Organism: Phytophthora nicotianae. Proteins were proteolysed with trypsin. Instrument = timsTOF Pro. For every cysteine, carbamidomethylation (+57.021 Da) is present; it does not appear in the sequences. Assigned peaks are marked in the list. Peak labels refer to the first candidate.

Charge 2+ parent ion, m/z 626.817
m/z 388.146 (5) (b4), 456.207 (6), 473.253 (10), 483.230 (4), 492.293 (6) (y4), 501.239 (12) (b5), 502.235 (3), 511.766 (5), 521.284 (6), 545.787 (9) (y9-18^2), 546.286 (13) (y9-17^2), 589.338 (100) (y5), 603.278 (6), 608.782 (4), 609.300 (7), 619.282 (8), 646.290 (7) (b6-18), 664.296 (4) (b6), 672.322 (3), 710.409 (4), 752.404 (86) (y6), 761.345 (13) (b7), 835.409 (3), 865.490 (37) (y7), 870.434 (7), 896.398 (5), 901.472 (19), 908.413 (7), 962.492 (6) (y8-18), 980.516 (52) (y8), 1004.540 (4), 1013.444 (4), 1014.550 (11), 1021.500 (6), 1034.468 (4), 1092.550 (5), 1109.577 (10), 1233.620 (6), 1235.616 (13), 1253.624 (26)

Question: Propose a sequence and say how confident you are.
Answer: GSQDLYPTMLK 0.99

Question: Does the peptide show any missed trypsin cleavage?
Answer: The peptide contains none.

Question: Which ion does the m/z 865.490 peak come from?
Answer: The signal at m/z 865.490 corresponds to y7, namely the last 7 residues (LYPTMLK), charge 1+.

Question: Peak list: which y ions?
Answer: y4, y5, y6, y7 and y8.

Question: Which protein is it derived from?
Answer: Major facilitator superfamily (MFS) profile domain-containing protein (L917_04682, W2LNL3), residues 297 to 307; it is shared, with other genes numbering 2.